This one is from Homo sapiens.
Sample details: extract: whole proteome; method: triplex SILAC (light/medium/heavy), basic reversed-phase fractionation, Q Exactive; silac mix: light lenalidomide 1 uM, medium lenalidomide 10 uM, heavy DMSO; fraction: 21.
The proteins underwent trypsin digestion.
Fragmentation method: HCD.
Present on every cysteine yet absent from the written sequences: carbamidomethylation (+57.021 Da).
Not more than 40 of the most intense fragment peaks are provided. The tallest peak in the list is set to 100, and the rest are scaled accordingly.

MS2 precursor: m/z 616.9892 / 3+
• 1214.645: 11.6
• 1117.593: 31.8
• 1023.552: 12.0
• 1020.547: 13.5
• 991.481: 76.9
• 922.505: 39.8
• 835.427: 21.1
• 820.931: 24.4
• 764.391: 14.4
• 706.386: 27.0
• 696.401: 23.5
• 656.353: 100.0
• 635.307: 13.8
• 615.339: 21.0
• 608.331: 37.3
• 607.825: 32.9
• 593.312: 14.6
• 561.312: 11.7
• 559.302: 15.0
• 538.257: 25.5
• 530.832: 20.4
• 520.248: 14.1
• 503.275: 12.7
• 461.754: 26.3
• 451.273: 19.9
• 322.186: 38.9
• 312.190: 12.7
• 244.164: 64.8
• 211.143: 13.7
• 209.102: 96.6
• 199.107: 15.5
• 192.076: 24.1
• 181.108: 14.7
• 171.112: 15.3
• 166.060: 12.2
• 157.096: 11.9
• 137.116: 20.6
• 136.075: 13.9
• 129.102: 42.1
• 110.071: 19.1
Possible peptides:
  AHLSEPPPGKEGPLTYR, probability 99%
Modified residues: none | Explained intensity: 56% | Species: Homo sapiens
Marked peaks:
| m/z | ion |
|---|---|
| 706.386 | y6 |
| 835.427 | y7 |
| 1020.547 | y9 |
| 1117.593 | y10 |
| 559.302 | y10++ |
| 1214.645 | y11 |
| 607.825 | y11++ |
| 656.353 | y12++ |
| 764.391 | y14++ |
| 820.931 | y15++ |
| 593.312 | y16+++ |
| 209.102 | b2 |
| 322.186 | b3 |
| 538.257 | b5 |
| 635.307 | b6 |
| 520.248 | b5-H2O |
| 181.108 | a2 |
| 211.143 | internal PL |
| 312.190 | internal PLT |
| 110.071 | imm(H) |
| 136.075 | imm(Y) |
| 608.331 | y11++ iso1 |